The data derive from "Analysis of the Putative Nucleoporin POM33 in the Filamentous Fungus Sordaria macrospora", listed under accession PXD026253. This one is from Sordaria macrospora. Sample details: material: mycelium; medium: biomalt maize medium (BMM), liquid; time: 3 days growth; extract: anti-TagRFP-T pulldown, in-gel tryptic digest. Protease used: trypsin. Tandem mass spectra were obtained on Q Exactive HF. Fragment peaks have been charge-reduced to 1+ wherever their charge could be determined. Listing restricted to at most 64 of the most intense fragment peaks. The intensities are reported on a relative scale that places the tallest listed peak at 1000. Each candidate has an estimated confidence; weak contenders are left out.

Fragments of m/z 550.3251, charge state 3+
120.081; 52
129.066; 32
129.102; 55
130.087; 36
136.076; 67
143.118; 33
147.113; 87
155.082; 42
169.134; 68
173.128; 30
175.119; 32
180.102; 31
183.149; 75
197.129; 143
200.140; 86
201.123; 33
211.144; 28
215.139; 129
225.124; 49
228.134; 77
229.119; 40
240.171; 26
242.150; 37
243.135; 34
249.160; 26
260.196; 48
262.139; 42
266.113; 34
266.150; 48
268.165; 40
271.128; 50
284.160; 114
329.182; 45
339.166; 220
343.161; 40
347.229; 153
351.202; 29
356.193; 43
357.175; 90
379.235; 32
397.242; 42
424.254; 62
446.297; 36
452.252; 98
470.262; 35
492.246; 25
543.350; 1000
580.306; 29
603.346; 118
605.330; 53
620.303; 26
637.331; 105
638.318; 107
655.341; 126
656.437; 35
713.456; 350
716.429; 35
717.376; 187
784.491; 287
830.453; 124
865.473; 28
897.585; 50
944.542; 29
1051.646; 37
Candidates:
1. EINLQGPLAGIPVSLK	0.99
Mass error: -1.5 ppm
Matched intensity: 78%
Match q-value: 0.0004
Measured neutral mass: 1647.953 Da
Fragment assignments: 129.066 int AG | 129.102 y_1-H2O+ | 130.087 y_1-NH3+ | 147.113 y_1+ | 155.082 int GP | 169.134 int PV-CO | 173.128 int SL-CO | 183.149 int PL-CO | 197.129 int PV | 200.140 int IN-CO | 201.123 int SL | 211.144 int PL | 215.139 a_2+ | 225.124 b_2-H2O+ | 228.134 int IN | 242.150 int LQ | 243.135 b_2+ | 260.196 y_2+ | 266.150 int PVS-H2O | 268.165 int GPL | 284.160 int PVS | 329.182 a_3+ | 339.166 b_3-H2O+ | 347.229 y_3+ | 356.193 int NLQ | 357.175 b_3+ | 397.242 int IPVS | 446.297 y_4+ | 452.252 b_4-H2O+ | 470.262 b_4+ | 543.350 y_5+ | 580.306 b_5-H2O+ | 637.331 b_6-H2O+ | 638.318 b_6-NH3+ | 655.341 b_6+ | 656.437 y_6+ | 713.456 y_7+ | 784.491 y_8+ | 865.473 b_8+ | 897.585 y_9+ | 1051.646 y_11+